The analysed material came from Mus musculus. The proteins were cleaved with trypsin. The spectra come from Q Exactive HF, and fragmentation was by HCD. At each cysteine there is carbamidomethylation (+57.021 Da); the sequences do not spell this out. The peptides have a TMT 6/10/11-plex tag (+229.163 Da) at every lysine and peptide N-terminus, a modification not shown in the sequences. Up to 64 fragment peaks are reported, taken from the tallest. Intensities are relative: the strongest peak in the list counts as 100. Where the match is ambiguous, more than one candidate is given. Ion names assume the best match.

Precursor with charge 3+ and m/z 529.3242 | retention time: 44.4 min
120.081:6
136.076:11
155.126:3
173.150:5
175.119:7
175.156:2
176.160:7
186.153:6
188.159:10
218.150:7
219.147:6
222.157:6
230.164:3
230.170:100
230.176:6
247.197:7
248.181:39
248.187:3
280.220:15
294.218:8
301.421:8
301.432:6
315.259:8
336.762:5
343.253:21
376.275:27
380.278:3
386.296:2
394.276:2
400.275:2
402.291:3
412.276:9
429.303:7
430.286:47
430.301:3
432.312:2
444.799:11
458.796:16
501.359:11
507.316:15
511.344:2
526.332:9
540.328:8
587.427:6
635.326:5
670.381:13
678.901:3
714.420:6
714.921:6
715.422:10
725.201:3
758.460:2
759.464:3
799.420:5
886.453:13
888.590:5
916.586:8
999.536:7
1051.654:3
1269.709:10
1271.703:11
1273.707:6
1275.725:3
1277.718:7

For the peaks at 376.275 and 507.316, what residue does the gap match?
Between the peaks lies a gap of 131.041, matching methionine (M), for which the residue mass is 131.040.

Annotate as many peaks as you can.
376.275,y1 +K
507.316,y2 +M
670.381,y3 +Y
799.420,y4 +E
886.453,y5 +S
999.536,y6 +L
587.427,b1 +K
294.218,b1 2+
394.276,b3 2+ +LS
916.586,b4 +E
458.796,b4 2+
540.328,b5 2+ +Y
888.590,a4
136.076,Imm-Y
230.170,tag ion

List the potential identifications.
- KLSEYMK 99%